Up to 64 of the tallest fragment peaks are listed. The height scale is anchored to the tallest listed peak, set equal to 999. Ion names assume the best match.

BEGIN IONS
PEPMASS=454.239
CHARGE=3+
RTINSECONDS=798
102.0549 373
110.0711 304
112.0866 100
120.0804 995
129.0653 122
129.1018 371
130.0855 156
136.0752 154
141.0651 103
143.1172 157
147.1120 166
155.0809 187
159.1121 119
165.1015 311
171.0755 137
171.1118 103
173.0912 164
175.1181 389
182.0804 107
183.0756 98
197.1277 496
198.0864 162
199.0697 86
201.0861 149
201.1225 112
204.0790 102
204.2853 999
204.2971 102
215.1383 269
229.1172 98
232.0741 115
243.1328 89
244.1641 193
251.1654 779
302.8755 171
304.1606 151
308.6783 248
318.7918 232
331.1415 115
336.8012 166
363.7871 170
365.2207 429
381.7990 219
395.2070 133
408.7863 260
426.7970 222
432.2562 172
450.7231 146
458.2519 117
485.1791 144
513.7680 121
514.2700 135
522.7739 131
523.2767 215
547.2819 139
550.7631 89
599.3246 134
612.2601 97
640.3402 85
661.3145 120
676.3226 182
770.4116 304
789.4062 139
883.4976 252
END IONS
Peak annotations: 147.1120 = y1 +K; 244.1641 = y2 +P; 770.4116 = y7; 883.4976 = y8 +I; 129.1018 = y1-H2O; 130.0855 = y1-NH3; 550.7631 = b10-NH3++; 112.0866 = immonium R-NH3; 120.0804 = immonium F
Suggested sequence: FC[+57.0215]AVISGRPQ[+0.9840]PK
Confidence in the match: low
Competing matches: n/a

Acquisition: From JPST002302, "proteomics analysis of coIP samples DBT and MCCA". organism=Mus musculus. Heart lysates in RIPA buffer immunoprecipitated with anti-DBT, anti-MCCA or IgG on protein G beads; tryptic peptides analysed label-free by nanoLC C18 on Q Exactive HF, positive ESI, data-dependent acquisition. Conditions of this sample: genotype: wild type; treatment: anti-MCCA antibody pull-down. Digestion enzyme: trypsin. The experiment used HCD for fragmentation.